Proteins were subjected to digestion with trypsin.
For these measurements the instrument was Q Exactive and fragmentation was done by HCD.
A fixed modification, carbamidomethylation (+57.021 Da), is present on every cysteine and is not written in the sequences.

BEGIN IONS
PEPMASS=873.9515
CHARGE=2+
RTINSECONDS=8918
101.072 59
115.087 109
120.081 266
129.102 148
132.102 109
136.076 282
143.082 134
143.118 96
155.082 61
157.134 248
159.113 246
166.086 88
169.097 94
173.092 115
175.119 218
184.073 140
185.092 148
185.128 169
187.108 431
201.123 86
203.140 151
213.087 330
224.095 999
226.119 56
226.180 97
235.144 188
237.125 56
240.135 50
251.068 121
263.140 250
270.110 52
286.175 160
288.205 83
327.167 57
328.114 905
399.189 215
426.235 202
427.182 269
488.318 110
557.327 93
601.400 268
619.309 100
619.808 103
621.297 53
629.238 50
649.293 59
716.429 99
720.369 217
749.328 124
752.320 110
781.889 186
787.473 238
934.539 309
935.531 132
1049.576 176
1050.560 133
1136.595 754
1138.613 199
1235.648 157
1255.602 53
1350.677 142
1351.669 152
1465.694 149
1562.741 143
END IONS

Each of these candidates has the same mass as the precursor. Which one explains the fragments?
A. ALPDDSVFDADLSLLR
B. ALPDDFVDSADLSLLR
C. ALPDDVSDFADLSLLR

C (ALPDDVSDFADLSLLR).

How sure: 0.99
Fragment assignments:
* 175.119 = y1+
* 288.205 = y2+
* 488.318 = y4+
* 601.400 = y5+
* 716.429 = y6+
* 787.473 = y7+
* 934.539 = y8+
* 1049.576 = y9+
* 1136.595 = y10+
* 1235.648 = y11+
* 1350.677 = y12+
* 1465.694 = y13+
* 1562.741 = y14+
* 781.889 = y14++
* 185.128 = b2+
* 157.134 = a2+
* 328.114 = internal-PDD
* 427.182 = internal-PDDV
* 629.238 = internal-PDDVSD
* 120.081 = immonium F
* 1351.669 = y12+ isotope